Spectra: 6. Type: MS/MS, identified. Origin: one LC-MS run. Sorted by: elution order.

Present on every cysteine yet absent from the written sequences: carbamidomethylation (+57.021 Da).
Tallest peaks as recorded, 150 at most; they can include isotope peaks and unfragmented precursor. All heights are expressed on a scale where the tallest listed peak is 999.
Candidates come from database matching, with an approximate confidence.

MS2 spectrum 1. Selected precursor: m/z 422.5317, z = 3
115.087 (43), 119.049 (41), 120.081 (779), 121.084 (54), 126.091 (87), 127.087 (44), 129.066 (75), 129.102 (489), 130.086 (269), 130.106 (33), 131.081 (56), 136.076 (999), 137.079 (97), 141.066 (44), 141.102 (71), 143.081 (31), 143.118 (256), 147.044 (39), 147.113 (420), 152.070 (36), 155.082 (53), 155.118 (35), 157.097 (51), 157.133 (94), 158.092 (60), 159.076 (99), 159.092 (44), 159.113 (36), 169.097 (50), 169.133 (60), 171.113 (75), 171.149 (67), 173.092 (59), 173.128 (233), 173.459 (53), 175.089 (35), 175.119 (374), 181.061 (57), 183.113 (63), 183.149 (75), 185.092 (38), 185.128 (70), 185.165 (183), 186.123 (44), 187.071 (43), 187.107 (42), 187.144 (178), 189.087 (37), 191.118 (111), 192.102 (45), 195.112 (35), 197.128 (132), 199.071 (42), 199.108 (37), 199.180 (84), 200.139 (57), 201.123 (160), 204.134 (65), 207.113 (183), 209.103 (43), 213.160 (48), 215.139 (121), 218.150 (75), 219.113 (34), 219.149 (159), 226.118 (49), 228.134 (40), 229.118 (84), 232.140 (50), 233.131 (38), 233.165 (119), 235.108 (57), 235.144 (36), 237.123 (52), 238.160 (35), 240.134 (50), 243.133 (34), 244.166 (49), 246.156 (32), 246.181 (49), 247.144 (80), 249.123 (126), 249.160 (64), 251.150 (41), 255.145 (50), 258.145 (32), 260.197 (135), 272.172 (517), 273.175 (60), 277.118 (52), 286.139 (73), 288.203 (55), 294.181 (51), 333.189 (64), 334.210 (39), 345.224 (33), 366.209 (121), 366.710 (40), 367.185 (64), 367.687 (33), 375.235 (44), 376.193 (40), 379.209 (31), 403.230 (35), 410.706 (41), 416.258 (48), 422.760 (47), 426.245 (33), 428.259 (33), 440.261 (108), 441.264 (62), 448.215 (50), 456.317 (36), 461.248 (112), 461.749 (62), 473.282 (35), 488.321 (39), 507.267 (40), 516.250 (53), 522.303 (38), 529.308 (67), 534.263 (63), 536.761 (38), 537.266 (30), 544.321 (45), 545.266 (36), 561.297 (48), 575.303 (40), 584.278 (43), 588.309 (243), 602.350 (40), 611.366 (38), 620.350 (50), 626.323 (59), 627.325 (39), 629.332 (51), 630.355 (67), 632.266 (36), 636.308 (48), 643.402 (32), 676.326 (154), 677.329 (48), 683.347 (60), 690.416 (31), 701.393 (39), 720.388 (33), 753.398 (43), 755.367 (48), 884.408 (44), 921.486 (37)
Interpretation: YAFEEAEHAAK
Match confidence: firm, 98%
Ions assigned: immonium F at 120.081, immonium F isotope at 121.084, y1-H2O+ at 129.102, y1-NH3+ at 130.086, y1-H2O+ isotope at 130.106, immonium Y at 136.076, immonium Y isotope at 137.079, y1+ at 147.113, y2-H2O+ at 200.139, y2-NH3+ at 201.123, a2+ at 207.113, y2+ at 218.150, b2+ at 235.108, y4+ at 426.245, y6+ at 626.323, y6+ isotope at 627.325, y7+ at 755.367, y8+ at 884.408

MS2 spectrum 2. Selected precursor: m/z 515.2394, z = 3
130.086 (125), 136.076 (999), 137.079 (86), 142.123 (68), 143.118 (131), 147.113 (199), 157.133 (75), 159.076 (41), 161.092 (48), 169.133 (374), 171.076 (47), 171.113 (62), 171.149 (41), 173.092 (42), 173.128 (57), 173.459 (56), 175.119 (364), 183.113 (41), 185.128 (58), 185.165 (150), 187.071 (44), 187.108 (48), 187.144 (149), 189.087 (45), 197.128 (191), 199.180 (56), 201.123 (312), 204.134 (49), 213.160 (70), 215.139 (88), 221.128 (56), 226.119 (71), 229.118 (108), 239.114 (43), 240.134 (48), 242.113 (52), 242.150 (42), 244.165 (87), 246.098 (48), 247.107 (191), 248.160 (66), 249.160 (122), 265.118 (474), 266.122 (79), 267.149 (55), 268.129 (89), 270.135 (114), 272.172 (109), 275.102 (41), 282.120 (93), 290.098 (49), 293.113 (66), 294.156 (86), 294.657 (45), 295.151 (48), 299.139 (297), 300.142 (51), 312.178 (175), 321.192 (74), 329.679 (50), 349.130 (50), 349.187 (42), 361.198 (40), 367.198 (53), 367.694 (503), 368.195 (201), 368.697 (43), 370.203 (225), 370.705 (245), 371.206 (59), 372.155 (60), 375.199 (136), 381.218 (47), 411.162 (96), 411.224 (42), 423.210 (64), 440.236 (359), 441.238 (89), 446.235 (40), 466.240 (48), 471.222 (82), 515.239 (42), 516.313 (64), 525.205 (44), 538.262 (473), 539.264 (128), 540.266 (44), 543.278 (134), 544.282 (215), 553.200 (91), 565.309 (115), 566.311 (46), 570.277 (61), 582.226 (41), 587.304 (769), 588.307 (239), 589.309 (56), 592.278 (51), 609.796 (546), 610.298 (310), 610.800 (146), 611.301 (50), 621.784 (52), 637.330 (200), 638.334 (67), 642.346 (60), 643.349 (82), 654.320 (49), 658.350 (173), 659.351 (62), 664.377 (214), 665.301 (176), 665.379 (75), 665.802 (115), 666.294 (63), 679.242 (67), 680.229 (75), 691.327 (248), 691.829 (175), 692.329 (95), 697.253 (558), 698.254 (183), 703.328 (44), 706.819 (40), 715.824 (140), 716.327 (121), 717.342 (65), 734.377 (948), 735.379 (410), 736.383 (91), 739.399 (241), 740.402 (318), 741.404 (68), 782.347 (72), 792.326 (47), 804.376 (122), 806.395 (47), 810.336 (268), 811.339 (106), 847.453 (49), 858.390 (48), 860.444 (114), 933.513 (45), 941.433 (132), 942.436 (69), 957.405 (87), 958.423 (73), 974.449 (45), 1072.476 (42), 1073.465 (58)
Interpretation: GSHENGDIFFQHR
Match confidence: firm, 99%
Ions assigned: y1+ at 175.119, b3+ at 282.120, y4++ at 294.156, y4++ isotope at 294.657, y2-NH3+ at 295.151, y2+ at 312.178, b7++ at 349.130, y5++ at 367.694, y5++ isotope at 368.195, y5++ 2nd isotope at 368.697, b4+ at 411.162, y3-NH3+ at 423.210, y3+ at 440.236, y3+ isotope at 441.238, precursor+++ at 515.239, b5+ at 525.205, y4-NH3+ at 570.277, b6+ at 582.226, y4+ at 587.304, y4+ isotope at 588.307, y4+ 2nd isotope at 589.309, b7-H2O+ at 679.242, b7-NH3+ at 680.229, y11-H2O++ at 691.327, y11-H2O++ isotope at 691.829, y11-H2O++ 2nd isotope at 692.329, b7+ at 697.253, b7+ isotope at 698.254, y5-NH3+ at 717.342, y5+ at 734.377, y5+ isotope at 735.379, y5+ 2nd isotope at 736.383, a8+ at 782.347, b8-H2O+ at 792.326, b8+ at 810.336, b8+ isotope at 811.339, y6+ at 847.453, b9+ at 957.405

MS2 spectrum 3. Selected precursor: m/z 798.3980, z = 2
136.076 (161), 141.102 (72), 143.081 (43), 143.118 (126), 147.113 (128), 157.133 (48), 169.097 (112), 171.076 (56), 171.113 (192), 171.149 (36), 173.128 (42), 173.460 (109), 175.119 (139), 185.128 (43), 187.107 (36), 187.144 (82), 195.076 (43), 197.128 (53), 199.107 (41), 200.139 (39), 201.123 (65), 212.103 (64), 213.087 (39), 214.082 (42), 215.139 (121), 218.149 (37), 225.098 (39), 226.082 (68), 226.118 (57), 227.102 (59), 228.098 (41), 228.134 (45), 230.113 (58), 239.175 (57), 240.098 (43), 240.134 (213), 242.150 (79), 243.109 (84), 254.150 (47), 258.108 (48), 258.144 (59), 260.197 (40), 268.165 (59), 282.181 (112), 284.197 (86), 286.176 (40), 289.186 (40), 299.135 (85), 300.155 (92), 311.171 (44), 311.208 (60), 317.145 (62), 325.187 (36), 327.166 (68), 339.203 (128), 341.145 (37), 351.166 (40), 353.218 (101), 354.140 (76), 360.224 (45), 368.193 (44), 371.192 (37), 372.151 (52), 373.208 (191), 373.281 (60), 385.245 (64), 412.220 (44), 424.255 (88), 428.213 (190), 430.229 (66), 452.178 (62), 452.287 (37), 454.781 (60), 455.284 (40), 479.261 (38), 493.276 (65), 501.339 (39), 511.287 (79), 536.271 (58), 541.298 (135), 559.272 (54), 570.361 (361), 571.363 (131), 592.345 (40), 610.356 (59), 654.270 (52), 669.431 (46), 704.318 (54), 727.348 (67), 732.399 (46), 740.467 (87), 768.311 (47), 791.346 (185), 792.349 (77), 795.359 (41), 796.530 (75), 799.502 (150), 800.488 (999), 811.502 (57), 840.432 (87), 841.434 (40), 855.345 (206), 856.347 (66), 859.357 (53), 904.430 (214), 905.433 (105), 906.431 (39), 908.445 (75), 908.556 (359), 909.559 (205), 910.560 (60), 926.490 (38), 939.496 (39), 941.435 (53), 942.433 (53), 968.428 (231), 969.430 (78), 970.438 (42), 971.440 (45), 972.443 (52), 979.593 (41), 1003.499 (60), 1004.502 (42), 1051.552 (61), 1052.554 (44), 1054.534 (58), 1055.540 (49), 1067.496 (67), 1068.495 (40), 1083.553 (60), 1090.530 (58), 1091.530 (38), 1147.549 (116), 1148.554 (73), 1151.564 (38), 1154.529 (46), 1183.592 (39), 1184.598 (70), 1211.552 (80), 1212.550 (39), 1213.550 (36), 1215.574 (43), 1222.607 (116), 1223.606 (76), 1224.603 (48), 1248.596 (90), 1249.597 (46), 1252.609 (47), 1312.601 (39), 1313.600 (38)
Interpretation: VALTGSVLSNNAM(ox)M(ox)R
Match confidence: firm, 99%
Ions assigned: a2+ at 143.118, b2+ at 171.113, y1+ at 175.119, b3+ at 284.197, b4+ at 385.245, b5-H2O+ at 424.255, b6-H2O+ at 511.287, b7-H2O+ at 610.356, y5+ at 654.270, y6-CH4SO+ at 704.318, y6+ at 768.311, y7-CH4SO+ at 791.346, y7-CH4SO+ isotope at 792.349, y7+ at 855.345, y7+ isotope at 856.347, y8-CH4SO+ at 904.430, y8-CH4SO+ isotope at 905.433, y8-CH4SO+ 2nd isotope at 906.431, y8+ at 968.428, y8+ isotope at 969.430, y8+ 2nd isotope at 970.438, y8+ 3rd isotope at 971.440, y9-CH4SO+ at 1003.499, y9-CH4SO+ isotope at 1004.502, y9+ at 1067.496, y9+ isotope at 1068.495, y10-CH4SO+ at 1090.530, y10-CH4SO+ isotope at 1091.530, y11-CH4SO+ at 1147.549, y11-CH4SO+ isotope at 1148.554, y10+ at 1154.529, y11+ at 1211.552, y11+ isotope at 1212.550, y11+ 2nd isotope at 1213.550, y12-CH4SO+ at 1248.596, y12-CH4SO+ isotope at 1249.597, y12+ at 1312.601, y12+ isotope at 1313.600

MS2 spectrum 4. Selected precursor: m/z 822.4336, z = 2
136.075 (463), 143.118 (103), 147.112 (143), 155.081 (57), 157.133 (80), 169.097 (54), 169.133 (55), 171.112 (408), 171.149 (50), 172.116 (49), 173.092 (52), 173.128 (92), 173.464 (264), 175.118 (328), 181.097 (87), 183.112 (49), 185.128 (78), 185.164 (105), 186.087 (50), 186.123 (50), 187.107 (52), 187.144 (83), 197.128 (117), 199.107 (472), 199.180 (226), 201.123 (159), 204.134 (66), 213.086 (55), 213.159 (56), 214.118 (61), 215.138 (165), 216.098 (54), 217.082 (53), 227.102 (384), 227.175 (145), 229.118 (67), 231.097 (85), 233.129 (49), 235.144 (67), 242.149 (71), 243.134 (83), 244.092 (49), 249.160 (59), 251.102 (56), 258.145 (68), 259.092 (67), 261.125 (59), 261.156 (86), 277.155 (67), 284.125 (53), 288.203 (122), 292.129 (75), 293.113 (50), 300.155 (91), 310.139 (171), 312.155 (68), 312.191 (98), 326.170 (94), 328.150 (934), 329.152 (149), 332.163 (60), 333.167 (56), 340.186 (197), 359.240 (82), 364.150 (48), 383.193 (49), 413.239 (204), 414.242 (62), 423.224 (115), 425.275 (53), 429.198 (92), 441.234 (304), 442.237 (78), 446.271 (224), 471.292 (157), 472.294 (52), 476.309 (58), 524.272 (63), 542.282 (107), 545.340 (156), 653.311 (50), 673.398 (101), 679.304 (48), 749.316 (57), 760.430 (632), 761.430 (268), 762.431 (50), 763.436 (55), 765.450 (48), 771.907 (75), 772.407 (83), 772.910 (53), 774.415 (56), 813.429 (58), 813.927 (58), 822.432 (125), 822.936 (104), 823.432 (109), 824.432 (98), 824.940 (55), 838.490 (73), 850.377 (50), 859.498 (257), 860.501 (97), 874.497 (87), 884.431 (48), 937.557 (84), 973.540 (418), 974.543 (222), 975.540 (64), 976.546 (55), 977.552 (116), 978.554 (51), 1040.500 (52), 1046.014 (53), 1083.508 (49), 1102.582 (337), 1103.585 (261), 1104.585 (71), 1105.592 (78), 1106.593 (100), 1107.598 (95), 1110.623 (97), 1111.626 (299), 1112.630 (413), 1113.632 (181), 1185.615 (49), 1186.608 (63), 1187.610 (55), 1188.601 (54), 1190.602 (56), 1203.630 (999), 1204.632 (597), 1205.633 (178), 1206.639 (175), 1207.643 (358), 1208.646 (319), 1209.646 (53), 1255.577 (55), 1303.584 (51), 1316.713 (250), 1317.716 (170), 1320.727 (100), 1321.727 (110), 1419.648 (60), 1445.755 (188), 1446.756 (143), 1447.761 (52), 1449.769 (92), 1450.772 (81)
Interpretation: TPEITENVSQVSALR
Match confidence: firm, 99%
Ions assigned: int AL-CO at 157.133, int VS-H2O at 169.097, a2+ at 171.112, a2+ isotope at 172.116, y1+ at 175.118, b2-H2O+ at 181.097, int AL at 185.128, int NV-CO at 186.123, int VS at 187.107, int IT-CO at 187.144, int IT-H2O at 197.128, b2+ at 199.107, int TE-H2O at 213.086, int NV at 214.118, int IT at 215.138, int SQ at 216.098, int PE at 227.102, int TE at 231.097, int EI at 243.134, int EN at 244.092, int VSA at 258.145, y2+ at 288.203, a3+ at 300.155, b3-H2O+ at 310.139, b3+ at 328.150, b3+ isotope at 329.152, int PEI at 340.186, y3+ at 359.240, a4+ at 413.239, a4+ isotope at 414.242, b4-H2O+ at 423.224, b4+ at 441.234, b4+ isotope at 442.237, y4+ at 446.271, b5-H2O+ at 524.272, b5+ at 542.282, y5+ at 545.340, b6-H2O+ at 653.311, y6+ at 673.398, y7+ at 760.430, y7+ isotope at 761.430, y7+ 2nd isotope at 762.431, y14++ at 771.907, y14++ isotope at 772.407, y14++ 2nd isotope at 772.910, precursor-H2O++ at 813.429, precursor-H2O++ isotope at 813.927, precursor++ at 822.432, precursor++ isotope at 822.936, precursor++ 2nd isotope at 823.432, y8+ at 859.498, y8+ isotope at 860.501, b8+ at 884.431, y9+ at 973.540, y9+ isotope at 974.543, y9+ 2nd isotope at 975.540, y9+ 3rd isotope at 976.546, y10+ at 1102.582, y10+ isotope at 1103.585, y10+ 2nd isotope at 1104.585, y10+ 3rd isotope at 1105.592, y11-H2O+ at 1185.615, y11-NH3+ at 1186.608, y11-NH3+ isotope at 1187.610, y11+ at 1203.630, y11+ isotope at 1204.632, y11+ 2nd isotope at 1205.633, y11+ 3rd isotope at 1206.639, y12+ at 1316.713, y12+ isotope at 1317.716, y13+ at 1445.755, y13+ isotope at 1446.756, y13+ 2nd isotope at 1447.761

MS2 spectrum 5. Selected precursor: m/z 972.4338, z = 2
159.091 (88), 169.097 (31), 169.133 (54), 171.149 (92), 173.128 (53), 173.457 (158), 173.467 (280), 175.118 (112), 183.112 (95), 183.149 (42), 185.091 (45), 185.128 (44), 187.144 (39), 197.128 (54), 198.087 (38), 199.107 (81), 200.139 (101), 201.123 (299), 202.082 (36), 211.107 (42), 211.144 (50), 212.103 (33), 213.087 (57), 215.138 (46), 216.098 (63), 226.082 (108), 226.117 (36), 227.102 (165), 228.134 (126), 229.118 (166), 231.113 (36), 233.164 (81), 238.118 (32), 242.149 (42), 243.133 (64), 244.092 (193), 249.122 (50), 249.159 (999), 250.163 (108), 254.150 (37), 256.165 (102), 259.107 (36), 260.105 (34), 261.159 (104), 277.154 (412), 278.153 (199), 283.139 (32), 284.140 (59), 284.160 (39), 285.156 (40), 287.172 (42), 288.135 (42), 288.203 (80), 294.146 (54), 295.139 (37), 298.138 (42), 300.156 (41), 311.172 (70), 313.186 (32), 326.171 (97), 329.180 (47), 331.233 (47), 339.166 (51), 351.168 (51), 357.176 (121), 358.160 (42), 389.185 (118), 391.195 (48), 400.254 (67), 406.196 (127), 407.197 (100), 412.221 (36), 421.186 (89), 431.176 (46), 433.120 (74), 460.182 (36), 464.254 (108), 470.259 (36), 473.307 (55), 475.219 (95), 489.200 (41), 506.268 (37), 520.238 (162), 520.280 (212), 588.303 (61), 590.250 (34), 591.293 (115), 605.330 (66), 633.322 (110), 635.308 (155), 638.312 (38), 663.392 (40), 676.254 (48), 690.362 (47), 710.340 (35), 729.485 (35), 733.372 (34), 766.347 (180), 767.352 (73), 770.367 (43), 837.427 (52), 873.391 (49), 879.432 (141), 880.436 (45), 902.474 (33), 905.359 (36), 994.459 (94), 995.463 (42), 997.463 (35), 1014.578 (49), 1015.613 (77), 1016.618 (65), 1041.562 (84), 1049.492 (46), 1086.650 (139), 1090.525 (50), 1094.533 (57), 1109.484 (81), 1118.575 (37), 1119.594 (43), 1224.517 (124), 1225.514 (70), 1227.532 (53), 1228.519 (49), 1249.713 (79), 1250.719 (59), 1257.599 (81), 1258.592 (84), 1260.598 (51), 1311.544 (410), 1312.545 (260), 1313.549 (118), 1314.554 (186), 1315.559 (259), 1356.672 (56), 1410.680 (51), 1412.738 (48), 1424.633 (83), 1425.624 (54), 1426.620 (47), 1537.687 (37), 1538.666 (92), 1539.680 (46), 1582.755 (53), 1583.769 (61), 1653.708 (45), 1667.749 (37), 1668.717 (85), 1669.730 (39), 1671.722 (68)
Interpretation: YIENISDDDIMDLEMK
Match confidence: firm, 99%
Ions assigned: a2+ at 249.159, a2+ isotope at 250.163, b2+ at 277.154, y2+ at 278.153, int IEN-H2O at 339.166, int IEN at 357.176, int DLE at 358.160, y3-H2O+ at 389.185, b3+ at 406.196, int ISDD at 431.176, int SDDD at 433.120, int IENI at 470.259, int MDLE at 489.200, b4+ at 520.238, y4+ at 520.280, a5+ at 605.330, b5+ at 633.322, y5+ at 635.308, y6+ at 766.347, y6+ isotope at 767.352, y7+ at 879.432, y7+ isotope at 880.436, y8+ at 994.459, y8+ isotope at 995.463, y9+ at 1109.484, y10+ at 1224.517, y10+ isotope at 1225.514, y11+ at 1311.544, y11+ isotope at 1312.545, y11+ 2nd isotope at 1313.549, y11+ 3rd isotope at 1314.554, y12+ at 1424.633, b13+ at 1537.687, y13+ at 1538.666, y13+ isotope at 1539.680

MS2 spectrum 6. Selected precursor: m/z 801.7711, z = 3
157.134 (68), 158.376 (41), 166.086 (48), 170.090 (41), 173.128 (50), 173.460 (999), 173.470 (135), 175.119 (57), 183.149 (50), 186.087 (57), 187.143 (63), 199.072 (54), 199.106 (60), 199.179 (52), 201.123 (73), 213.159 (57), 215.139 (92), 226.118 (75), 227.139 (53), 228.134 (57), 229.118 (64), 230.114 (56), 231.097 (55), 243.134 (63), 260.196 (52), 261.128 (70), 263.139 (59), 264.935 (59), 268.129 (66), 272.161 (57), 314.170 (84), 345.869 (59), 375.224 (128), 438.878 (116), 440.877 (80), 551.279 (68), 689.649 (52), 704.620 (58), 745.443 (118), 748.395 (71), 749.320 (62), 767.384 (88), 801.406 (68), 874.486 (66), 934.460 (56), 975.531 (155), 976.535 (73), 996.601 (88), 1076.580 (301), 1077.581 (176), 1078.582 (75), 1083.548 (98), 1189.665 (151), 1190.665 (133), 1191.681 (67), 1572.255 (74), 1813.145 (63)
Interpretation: SALQNASSVAATILTTESLVADIK
Match confidence: good, 90%
Ions assigned: y2+ at 260.196, b3+ at 272.161, y3+ at 375.224, y7+ at 745.443, y8+ at 874.486, y9+ at 975.531, y9+ isotope at 976.535, y10+ at 1076.580, y10+ isotope at 1077.581, y10+ 2nd isotope at 1078.582, b12-H2O+ at 1083.548, y11+ at 1189.665, y11+ isotope at 1190.665

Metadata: enzyme=trypsin. Measured on Orbitrap Fusion (HCD).